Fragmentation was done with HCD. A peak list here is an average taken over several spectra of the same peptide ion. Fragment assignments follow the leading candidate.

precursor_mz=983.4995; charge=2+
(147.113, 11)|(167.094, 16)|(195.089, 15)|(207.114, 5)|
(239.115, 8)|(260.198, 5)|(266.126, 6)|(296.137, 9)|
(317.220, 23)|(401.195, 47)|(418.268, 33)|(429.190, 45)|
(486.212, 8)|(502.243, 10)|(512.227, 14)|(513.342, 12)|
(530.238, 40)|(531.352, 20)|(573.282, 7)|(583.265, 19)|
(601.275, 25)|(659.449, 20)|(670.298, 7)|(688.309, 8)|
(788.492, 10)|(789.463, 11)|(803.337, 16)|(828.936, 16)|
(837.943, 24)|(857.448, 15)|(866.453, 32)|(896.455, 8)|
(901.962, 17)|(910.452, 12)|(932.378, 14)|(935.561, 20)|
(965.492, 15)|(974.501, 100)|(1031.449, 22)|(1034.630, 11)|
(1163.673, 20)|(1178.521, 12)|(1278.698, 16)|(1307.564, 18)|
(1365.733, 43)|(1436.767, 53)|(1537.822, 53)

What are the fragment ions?
147.113 [y1 +K], 260.198 [y2 +I], 317.220 [y3 +G], 418.268 [y4 +T], 531.352 [y5 +L], 659.449 [y6 +K], 788.492 [y7 +E], 935.561 [y8 +F], 1034.630 [y9 +V], 1163.673 [y10 +E], 1278.698 [y11 +D], 1365.733 [y12 +S], 1436.767 [y13 +A], 1537.822 [y14 +T], 837.943 [y15++ +H], 866.453 [y16++ +G], 429.190 [b4], 530.238 [b5 +T], 601.275 [b6 +A], 688.309 [b7 +S], 803.337 [b8 +D], 932.378 [b9 +E], 1031.449 [b10 +V], 1178.521 [b11 +F], 1307.564 [b12 +E], 910.452 [b17++], 513.342 [y5-H2O], 828.936 [y15-H2O++], 857.448 [y16-H2O++], 512.227 [b5-H2O], 583.265 [b6-H2O], 670.298 [b7-H2O], 207.114 [a2], 401.195 [a4], 502.243 [a5], 573.282 [a6], 974.501 [prec-H2O++], 167.094 [int(GH-CO)], 195.089 [int(GH)], 239.115 [int(HT)], 266.126 [int(AGH)], 296.137 [int(GHT)]

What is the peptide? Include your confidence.
YAGHTASDEVFEKLTGIK, confident

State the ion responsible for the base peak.
m/z 974.501: prec-H2O++, the whole peptide after loss of water.